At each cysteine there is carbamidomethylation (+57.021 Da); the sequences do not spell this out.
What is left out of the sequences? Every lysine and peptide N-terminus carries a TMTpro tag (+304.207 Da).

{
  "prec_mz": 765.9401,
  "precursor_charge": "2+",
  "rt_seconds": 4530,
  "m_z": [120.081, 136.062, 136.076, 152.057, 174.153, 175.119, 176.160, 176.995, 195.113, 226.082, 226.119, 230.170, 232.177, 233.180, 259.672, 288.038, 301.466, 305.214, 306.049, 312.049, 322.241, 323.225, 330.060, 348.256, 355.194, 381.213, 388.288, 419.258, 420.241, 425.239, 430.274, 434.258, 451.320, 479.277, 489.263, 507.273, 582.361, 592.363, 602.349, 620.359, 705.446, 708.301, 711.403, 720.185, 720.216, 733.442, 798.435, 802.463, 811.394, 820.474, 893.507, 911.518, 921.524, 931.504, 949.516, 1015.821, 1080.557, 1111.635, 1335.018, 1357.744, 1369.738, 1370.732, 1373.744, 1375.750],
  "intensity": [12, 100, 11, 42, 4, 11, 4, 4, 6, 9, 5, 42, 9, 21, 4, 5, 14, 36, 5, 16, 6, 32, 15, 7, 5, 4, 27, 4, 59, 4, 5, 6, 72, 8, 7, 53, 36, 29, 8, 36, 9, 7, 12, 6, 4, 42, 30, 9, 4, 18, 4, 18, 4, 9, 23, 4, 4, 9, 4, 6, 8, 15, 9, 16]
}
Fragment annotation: y1 +K 451.320, y2 +M 582.361, y3 +E 711.403, y4 +S 798.435, y5 +L 911.518, y7 +SI 1111.635, b1 +D 420.241, b2 +S 507.273, b3 +I 620.359, b4 +L 733.442, b5 +S 820.474, b6 +E 949.516, b7 +M 1080.557, y5-H2O 893.507, b2-H2O 489.263, b3-H2O 602.349, b5-H2O 802.463, b6-H2O 931.504, a2 479.277, a3 592.363, a4 705.446, a6 921.524, whole tag 305.214
Top candidate: DSILSEMK
Confidence: 99%
Competing matches: n/a
Mods: only the fixed ones; Error: +2.4 ppm; Backbone bonds with an ion: 7 of 7; From protein: Structural maintenance of chromosomes protein 3 (Smc3, Q9CW03); Protein positions: 733-740; Protein's organism: Mus musculus; Measured neutral mass: 1529.866 Da; Residues whose order the peaks leave open: none

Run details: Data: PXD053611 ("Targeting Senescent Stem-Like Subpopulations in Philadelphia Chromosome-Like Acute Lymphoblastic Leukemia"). Species of origin: Mus musculus. The study looks for mechanisms of therapeutic escape in CRLF2-rearranged Ph-like acute lymphoblastic leukemia patient-derived xenografts treated in vivo with the JAK inhibitor ruxolitinib. Leukemia cells harvested at five treatment timepoints from two xenograft models were combined in one TMT16 phosphoproteomics pool. The pool was fractionated, and each run is one fraction. Recorded for this sample: run type: fraction series; material: leukemia cells from xenograft; health: CRLF2-rearranged Ph-like B-cell acute lymphoblastic leukemia; treatment: ruxolitinib in vivo; extract: TiO2 phosphopeptide enrichment; mixed channels: ruxolitinib 0, 3, 7, 28, 56 days in two xenograft models; fraction: 2. Proteolysis was carried out with trypsin. MS2 spectra: HCD, acquired on Q Exactive HF.